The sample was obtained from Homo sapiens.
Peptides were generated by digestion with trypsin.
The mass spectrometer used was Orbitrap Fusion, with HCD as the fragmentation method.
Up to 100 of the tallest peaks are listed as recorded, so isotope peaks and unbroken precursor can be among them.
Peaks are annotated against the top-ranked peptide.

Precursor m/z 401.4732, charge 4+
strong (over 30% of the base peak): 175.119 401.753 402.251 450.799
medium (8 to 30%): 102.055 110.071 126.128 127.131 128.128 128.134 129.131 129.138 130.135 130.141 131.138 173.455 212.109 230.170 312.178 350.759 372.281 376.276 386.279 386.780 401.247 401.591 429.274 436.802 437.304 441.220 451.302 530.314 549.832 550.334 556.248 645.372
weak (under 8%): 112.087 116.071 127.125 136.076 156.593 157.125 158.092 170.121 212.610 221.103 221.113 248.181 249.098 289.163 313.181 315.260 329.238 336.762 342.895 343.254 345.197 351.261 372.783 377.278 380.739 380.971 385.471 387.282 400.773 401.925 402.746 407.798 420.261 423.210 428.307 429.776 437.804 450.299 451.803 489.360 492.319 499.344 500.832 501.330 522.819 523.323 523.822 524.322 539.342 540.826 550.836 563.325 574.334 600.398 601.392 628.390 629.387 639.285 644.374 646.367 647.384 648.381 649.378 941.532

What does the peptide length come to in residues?
Number of residues: 9.

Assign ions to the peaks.
y1 +R: 175.119
y2 +H: 312.178
y2^2: 156.593
y3 +E: 441.220
y3^2: 221.113
y4 +D: 556.248
b1 +[TMT6plex]-L: 343.254
b2^2 +K[TMT6plex]: 350.759
b3^2 +A: 386.279
b4^2 +E: 450.799
y1-NH3: 158.092
y3-H2O: 423.210
y3-H2O^2: 212.109
y5-CH4SO: 639.285
a1: 315.260
prec-CH4SO^4: 385.471
imm(E): 102.055
imm(H): 110.071
imm(R-NH3): 112.087
cleaved tag: 230.170
reporter: 126.128
reporter: 127.125
reporter: 127.131
reporter: 128.128
reporter: 128.134
reporter: 129.131
reporter: 129.138
reporter: 130.135
reporter: 130.141
reporter: 131.138
y3-H2O^2 M+1: 212.610
y2 M+1: 313.181
b2^2 M+1: 351.261
b3^2 M+1: 386.780
b3^2 M+2: 387.282
b4^2 M+1: 451.302
b4^2 M+2: 451.803

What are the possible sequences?
[TMT6plex]-LK[TMT6plex]AEM[Oxidation]DEHR
Est. probability: 99%
Other possibilities: none close

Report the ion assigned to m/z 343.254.
m/z 343.254 = b1; the first residue (L), charge 1+.